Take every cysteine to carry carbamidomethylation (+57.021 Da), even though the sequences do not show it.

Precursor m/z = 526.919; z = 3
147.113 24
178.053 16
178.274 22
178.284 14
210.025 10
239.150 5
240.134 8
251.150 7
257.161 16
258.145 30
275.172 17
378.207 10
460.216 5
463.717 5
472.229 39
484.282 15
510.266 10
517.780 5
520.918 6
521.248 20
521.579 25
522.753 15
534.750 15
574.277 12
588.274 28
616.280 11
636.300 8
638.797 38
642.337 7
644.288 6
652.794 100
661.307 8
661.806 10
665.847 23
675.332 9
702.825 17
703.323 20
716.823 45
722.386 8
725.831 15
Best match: RSRWNQDTMEQK (confidence 90%)
PTMs: none | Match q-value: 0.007 | Measured neutral mass: 1577.735 Da | Stretches of unproven order: R1-D7
Ion assignments: 147.113 = y1, 257.161 = y2-H2O, 258.145 = y2-NH3, 275.172 = y2, 463.717 = b7-NH3²⁺, 472.229 = b7²⁺, 520.918 = prec-H2O³⁺, 521.248 = prec-NH3³⁺, 521.579 = prec-NH3³⁺ 13C, 522.753 = b8²⁺, 588.274 = b9²⁺, 636.300 = y5, 644.288 = b10-NH3²⁺, 652.794 = b10²⁺, 702.825 = y11-H2O²⁺, 703.323 = y11-H2O²⁺ 13C, 716.823 = b11²⁺

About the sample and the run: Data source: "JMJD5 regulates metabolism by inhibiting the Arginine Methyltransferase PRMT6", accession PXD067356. Organisms in this study: Homo sapiens and Mus musculus. Protease for the digest: trypsin. Acquisition details: instrument Orbitrap Fusion Lumos, fragmentation HCD.